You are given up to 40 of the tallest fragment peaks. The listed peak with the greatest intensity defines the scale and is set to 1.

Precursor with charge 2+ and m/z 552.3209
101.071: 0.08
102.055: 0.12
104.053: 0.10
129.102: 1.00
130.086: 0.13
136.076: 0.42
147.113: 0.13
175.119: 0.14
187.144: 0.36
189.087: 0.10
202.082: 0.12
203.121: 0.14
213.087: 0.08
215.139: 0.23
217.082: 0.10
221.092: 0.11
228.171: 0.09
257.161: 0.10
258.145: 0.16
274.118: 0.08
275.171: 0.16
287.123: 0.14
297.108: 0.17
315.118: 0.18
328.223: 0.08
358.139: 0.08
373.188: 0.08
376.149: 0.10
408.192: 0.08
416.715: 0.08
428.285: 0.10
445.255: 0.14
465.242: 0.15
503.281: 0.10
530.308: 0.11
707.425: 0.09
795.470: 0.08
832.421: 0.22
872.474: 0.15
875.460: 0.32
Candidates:
1. TILMVTNRR (prob. 70%)
2. VKSWVIDQK isolated at M+1 (prob. 15%)
3. something unlisted (prob. 15%)
Measured neutral mass: 1102.627 Da
Marked peaks, assuming the first: {"y1": 175.119, "y3": 445.255, "b2": 215.139, "b3": 328.223, "y7-17": 872.474, "a2": 187.144, "Imm-M": 104.053}

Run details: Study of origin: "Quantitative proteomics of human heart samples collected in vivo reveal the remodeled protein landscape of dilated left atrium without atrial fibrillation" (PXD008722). The origin of the sample is Homo sapiens. Experimental condition: material: right atrium biopsy; clinical group: mitral valve regurgitation; fraction: 6. Protease: trypsin. The measurements used Q Exactive as the mass spectrometer and HCD for fragmentation.